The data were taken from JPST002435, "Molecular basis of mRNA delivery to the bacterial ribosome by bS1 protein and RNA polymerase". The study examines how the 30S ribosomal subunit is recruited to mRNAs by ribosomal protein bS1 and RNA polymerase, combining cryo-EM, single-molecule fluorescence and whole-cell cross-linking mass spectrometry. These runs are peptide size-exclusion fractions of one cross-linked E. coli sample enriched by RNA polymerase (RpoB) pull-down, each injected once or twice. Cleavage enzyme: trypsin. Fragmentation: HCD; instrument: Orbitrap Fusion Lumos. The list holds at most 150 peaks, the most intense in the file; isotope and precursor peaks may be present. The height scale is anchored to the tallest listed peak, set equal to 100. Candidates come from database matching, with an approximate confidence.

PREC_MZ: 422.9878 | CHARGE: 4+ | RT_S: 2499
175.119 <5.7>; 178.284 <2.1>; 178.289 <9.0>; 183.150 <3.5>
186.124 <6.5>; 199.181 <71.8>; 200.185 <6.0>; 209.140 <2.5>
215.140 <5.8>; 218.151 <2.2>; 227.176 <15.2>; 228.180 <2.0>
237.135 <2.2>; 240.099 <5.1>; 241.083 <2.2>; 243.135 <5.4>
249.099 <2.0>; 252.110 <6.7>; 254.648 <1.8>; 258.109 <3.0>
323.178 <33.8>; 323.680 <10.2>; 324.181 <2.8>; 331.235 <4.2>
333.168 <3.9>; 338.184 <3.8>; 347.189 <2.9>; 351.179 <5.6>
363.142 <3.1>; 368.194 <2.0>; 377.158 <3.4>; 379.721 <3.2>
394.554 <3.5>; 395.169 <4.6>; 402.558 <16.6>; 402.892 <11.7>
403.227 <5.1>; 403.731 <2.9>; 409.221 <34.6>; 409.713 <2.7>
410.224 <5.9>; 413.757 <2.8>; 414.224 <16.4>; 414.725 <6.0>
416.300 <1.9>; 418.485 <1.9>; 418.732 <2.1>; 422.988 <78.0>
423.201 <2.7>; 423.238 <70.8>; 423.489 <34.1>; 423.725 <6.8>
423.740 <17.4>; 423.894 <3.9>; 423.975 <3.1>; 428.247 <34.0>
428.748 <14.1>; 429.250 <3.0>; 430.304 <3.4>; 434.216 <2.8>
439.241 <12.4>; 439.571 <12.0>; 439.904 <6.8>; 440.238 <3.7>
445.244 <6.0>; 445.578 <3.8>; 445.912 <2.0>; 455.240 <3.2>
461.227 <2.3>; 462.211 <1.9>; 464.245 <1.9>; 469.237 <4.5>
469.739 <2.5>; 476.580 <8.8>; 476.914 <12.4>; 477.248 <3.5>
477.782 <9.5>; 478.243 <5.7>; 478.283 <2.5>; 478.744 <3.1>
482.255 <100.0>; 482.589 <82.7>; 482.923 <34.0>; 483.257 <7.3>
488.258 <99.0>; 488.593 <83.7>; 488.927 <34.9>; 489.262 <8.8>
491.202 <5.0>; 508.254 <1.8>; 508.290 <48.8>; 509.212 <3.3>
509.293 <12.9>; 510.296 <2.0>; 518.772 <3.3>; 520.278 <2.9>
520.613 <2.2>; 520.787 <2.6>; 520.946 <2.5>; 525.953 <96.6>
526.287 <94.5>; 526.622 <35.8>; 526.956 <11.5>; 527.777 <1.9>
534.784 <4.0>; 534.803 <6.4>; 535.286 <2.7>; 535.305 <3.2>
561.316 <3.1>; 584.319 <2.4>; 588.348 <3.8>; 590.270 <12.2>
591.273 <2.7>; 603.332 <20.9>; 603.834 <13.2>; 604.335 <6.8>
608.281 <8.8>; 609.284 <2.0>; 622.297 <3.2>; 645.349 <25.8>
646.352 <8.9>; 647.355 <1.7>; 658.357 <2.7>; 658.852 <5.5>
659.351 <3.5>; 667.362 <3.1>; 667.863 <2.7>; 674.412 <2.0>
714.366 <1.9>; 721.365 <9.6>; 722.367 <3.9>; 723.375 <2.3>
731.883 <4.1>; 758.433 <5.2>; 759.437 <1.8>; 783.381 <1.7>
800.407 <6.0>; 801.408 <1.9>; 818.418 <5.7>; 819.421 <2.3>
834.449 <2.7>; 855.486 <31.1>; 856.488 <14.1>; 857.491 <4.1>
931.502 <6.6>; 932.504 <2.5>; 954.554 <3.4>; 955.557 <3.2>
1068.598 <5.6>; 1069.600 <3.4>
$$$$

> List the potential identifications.
LIEQHNVPLHVAYR 99%

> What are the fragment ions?
y12+++ 488.258, y13+++ 525.953, y13+++ M+1 526.287, y12+++ M+1 488.593, parent++++ 422.988, a2 199.181, parent++++ M+1 423.238, y4 508.290, y13+++ M+2 526.622, y12+++ M+2 488.927, y3 409.221, parent++++ M+2 423.489, y7++ 428.247, y5++ 323.178, y7 855.486, y5 645.349, y10++ 603.332, parent++++ M+3 423.740, y10+++ 402.558, b2 227.176, y7++ M+1 428.748, y7 M+1 856.488, y10++ M+1 603.834, y4 M+1 509.293, y10+++ M+1 402.892, y13+++ M+3 526.956, y5++ M+1 323.680, y8++ 477.782, y5 M+1 646.352, y12+++ M+3 489.262, y10++ M+2 604.335, internal-HN 252.110, b8 931.502, y9++ 534.803, a2 M+1 200.185, y11+++ 445.244, y3 M+1 410.224, internal-IE-CO 215.140, y1 175.119, y9 1068.598, internal-HNV 351.179, y11-NH3++ 658.852, internal-IE 243.135, y6 758.433, internal-EQ-H2O 240.099, y10+++ M+2 403.227, internal-EQH 395.169, y12++ 731.883, y7 M+2 857.491, y11+++ M+1 445.578, y2 338.184, y11-NH3++ M+1 659.351, b10+++ 394.554, y9 M+1 1069.600, internal-EQH-H2O 377.158, y8 954.554, internal-EQHN 509.212, y6++ 379.721, y8 M+1 955.557, y9++ M+1 535.305, y11++ 667.362, y7++ M+2 429.250, internal-EQ 258.109, y5++ M+2 324.181, y11++ M+1 667.863, b7 834.449, y8++ M+1 478.283, b8 M+1 932.504, internal-HV-CO 209.140, internal-HV 237.135, parent-NH3++++ 418.732, b6++ 368.194, y4 M+2 510.296, y11+++ M+2 445.912, b2 M+1 228.180, parent-H2O++++ 418.485, y4++ 254.648, internal-IEQH 508.254, y6 M+1 759.437, y5 M+2 647.355